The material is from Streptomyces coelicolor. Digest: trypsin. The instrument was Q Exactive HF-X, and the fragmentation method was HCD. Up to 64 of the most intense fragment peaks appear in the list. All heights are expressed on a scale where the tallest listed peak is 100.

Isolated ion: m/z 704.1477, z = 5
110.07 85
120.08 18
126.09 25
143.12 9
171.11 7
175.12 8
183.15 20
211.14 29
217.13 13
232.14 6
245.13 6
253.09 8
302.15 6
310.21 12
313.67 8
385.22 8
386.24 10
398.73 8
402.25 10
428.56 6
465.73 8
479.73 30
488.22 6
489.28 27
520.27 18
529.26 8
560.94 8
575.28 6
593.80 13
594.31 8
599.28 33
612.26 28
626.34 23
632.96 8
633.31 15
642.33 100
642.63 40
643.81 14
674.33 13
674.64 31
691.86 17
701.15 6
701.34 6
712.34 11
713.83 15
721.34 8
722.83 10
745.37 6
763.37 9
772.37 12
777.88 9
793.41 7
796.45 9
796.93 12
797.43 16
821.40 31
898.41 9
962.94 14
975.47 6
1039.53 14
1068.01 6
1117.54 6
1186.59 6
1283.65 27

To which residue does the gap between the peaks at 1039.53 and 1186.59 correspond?
A residue mass of 147.07, that of phenylalanine (F), matches the observed gap of 147.06.

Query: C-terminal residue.
That is arginine (R).

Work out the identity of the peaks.
110.07 is Imm-H | 120.08 is Imm-F | 126.09 is Imm-K(ac)-NH3 | 143.12 is Imm-K(ac) | 171.11 is int GL | 175.12 is y1 | 183.15 is int PI-CO | 211.14 is int PI | 217.13 is int PF-CO | 232.14 is y2 | 245.13 is int PF | 253.09 is int HD | 302.15 is int PFG | 310.21 is int PIV | 313.67 is y6^2 | 385.22 is b3 | 398.73 is y7^2 | 402.25 is y4 | 428.56 is y12^3 | 479.73 is b8^2 | 488.22 is int PFGGE | 489.28 is y5 | 520.27 is y10^2 | 529.26 is b9^2 | 560.94 is b15^3 | 593.80 is y11^2 | 599.28 is b16^3 | 626.34 is y6 | 642.33 is y12^2 | 674.33 is b6 | 674.64 is b18^3 | 691.86 is y13^2 | 712.34 is b19^3 | 713.83 is b13-H2O^2 | 722.83 is b13^2 | 763.37 is b14-H2O^2 | 772.37 is b14^2 | 793.41 is a7 | 796.45 is y7 | 796.93 is y15^2 | 797.43 is y15^2 13C | 821.40 is b7 | 898.41 is b16^2 | 962.94 is b17^2 | 1039.53 is y10 | 1068.01 is b19^2 | 1117.54 is b20^2 | 1186.59 is y11 | 1283.65 is y12

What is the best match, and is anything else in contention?
RIDTGMFHVNDGTVHDEPIVPFGGEK(+42.01)HSGLGR - 0.99

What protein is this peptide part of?
Aldehyde dehydrogenase (SCO3420, Q9X8J9), residues 428 to 459.

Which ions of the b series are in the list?
b3, b6, b7, b8, b9, b13, b14, b15, b16, b17, b18, b19 and b20.